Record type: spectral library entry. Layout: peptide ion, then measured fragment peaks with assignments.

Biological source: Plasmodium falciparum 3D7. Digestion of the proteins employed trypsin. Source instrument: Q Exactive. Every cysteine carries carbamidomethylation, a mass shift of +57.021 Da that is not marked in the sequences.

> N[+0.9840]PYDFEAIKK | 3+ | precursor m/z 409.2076
[
120.078:38%
129.102:88% y1-18
130.086:22% y1-17
136.076:62% imm Y
147.113:43% y1
185.092:37% a2
195.076:10% b2-18
199.181:14%
233.129:15%
235.108:40% internal-DF-28
242.186:10% internal-IK
243.113:19%
244.165:10%
251.102:16% internal-YD-28
263.102:14% internal-DF
271.107:59%
275.208:39% y2
279.098:16% internal-YD
376.149:26% b3
392.145:10% internal-DFE
425.737:61% y7(2+)
456.141:19%
459.329:100% y4
463.184:16% a4
488.309:9%
491.178:10% b4
507.271:21% y8(2+)
570.360:9% y5-18
588.370:37% y5
603.208:15%
646.378:9%
656.413:22%
703.398:19%
735.438:68% y6
799.390:77%
816.416:51%
850.470:31% y7
1110.580:71% y9
1148.561:26%
1190.571:49%
]
Chance of being right: 98%

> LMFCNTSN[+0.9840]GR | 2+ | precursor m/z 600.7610
[
120.079:37% imm F
126.092:4%
129.102:32%
130.086:9%
136.076:8%
139.455:4%
147.112:18%
165.103:19%
169.133:100%
175.119:16% y1
183.113:6%
186.124:5%
189.089:6%
215.106:7%
217.137:85% a2
226.717:7%
232.140:99% y2
244.092:9%
244.127:7%
283.240:8%
343.815:11%
347.170:13% y3
434.200:28% y4
489.256:40%
535.243:11% y5
547.539:16%
595.852:12%
649.291:46% y6
809.320:60% y7
905.988:17%
956.385:89% y8
]
Chance of being right: 99%

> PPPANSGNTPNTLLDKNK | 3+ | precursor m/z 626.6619
[
126.055:26%
129.102:34% y1-18
147.113:15% y1
177.102:11% b2-18
195.113:10% b2
212.103:20% internal-PN
226.118:9%
244.128:11% y2-17
261.155:24% y2
313.152:9% internal-NTP
331.175:14%
349.188:9%
389.250:27% y3
418.698:23%
463.226:15%
477.245:17% b5
504.279:32% y4
562.294:27%
600.349:8%
617.364:46% y5
636.263:12%
638.282:9%
730.445:17% y6
735.337:41% b8
818.377:8% b9-18
819.395:9%
831.492:17% y7
836.384:22% b9
842.436:23% y16(2+)
843.425:8%
851.392:10%
876.453:8%
945.540:9% y8
963.493:9%
966.389:8%
1024.574:19% y9-18
1042.589:100% y9
1050.513:8%
1780.917:67% y17
1877.974:57% p
]
Chance of being right: 99%